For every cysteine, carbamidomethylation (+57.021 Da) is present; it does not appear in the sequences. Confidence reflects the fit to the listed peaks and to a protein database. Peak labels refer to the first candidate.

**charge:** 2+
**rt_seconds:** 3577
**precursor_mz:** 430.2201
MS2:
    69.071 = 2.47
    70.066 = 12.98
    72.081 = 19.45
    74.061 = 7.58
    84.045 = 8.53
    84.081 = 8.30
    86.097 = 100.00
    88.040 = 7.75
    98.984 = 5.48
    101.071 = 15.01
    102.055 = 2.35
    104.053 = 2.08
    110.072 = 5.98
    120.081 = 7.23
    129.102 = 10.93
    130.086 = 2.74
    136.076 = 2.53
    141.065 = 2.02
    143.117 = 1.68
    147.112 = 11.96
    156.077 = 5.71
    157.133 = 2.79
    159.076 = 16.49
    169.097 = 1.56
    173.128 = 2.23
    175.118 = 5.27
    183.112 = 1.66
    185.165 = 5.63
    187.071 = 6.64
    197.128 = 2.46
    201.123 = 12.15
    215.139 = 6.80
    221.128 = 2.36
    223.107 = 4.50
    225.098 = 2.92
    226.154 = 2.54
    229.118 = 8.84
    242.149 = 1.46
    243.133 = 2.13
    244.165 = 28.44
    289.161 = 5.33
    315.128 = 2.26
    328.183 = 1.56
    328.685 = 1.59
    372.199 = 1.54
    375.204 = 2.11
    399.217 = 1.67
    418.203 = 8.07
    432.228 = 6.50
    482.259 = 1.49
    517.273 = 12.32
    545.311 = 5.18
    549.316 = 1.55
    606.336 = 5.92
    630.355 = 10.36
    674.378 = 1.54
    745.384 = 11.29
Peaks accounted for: 147.112 y1+ +K, 244.165 y2+ +P, 375.204 y3+ +M, 432.228 y4+ +G, 545.311 y5+ +L, 187.071 b2+ +DA, 315.128 b3+ +Q, 129.102 y1-H2O+, 130.086 y1-NH3+, 226.154 y2-H2O+, 88.040 a1+, 159.076 a2+, 242.149 int. QL, 70.066 immonium P, 84.045 immonium Q-NH3, 84.081 immonium K-NH3, 86.097 immonium L/I, 101.071 immonium Q, 104.053 immonium M
Top candidate: DAQLGMPK
Match confidence: secure, 99%
Elemental formula: C36H62N10O12S
Intensity explained: 57%
Bonds covered: 6 of 7
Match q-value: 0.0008
Protein match: Metallo-beta-lactamase domain-containing protein (THAPSDRAFT_30659, B8CFH4)
Location: 249-256
Observed mass: 858.426 Da
Order not shown by the fragments: D1-A2

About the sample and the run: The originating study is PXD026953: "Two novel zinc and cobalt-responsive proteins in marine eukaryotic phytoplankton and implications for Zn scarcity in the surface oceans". Sample details: organism: Thalassiosira pseudonana; strain: CCMP1335; material: whole cells; treatment: zinc added (no cobalt); time: log phase; medium: EDTA-buffered trace metal seawater medium. Digest: trypsin. What were the spectra measured on? Q Exactive.